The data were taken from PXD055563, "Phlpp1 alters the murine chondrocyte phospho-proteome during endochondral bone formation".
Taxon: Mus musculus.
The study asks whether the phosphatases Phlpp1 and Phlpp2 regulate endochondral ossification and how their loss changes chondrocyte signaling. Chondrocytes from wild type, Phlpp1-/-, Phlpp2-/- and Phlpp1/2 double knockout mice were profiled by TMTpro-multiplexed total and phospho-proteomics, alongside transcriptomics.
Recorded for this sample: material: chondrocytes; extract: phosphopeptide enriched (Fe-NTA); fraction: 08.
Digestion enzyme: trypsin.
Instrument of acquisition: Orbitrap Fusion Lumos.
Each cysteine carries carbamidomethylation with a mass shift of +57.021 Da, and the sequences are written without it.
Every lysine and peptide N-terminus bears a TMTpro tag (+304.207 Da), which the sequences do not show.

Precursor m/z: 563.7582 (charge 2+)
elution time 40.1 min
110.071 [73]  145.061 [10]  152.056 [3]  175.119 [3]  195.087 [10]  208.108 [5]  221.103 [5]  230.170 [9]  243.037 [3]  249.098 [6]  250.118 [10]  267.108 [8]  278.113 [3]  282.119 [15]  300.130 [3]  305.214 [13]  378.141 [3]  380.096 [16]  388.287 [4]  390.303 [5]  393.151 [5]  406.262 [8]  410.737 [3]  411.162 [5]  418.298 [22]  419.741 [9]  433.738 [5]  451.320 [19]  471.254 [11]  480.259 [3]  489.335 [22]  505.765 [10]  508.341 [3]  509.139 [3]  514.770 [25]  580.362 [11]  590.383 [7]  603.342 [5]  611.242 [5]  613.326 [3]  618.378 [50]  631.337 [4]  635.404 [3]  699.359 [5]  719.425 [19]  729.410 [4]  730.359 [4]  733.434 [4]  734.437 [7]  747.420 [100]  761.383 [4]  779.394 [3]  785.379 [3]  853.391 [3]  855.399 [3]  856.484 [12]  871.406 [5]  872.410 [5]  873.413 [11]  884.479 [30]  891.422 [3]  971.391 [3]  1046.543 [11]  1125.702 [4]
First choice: LAEEHGS(+79.97) (confident)
PTMs: phosphorylation on S7; Chemical formula: C38[13C]7H73N10[15N]2O19P; Matched intensity: 69%; Cleavages seen: 6 of 6; Neutral mass: 1125.502 Da; Residues whose order the peaks leave open: none
Identified fragments: y2 +GS(+79.97) 243.037 | y3 +H 380.096 | y4 +E 509.139 | b1 +L 418.298 | b2 +A 489.335 | b3 +E 618.378 | b4 +E 747.420 | b5 +H 884.479 | b6²⁺ +G 471.254 | y2-H3PO4 145.061 | y3-H3PO4 282.119 | y4-H3PO4 411.162 | y6-H3PO4 611.242 | b4-H2O 729.410 | b5-H2O²⁺ 433.738 | a1 390.303 | a3 590.383 | a4 719.425 | a5 856.484 | p-H3PO4²⁺ 514.770 | int. HG 195.087 | int. EH-H2O 249.098 | int. EH 267.108 | imm. H 110.071 | intact tag 305.214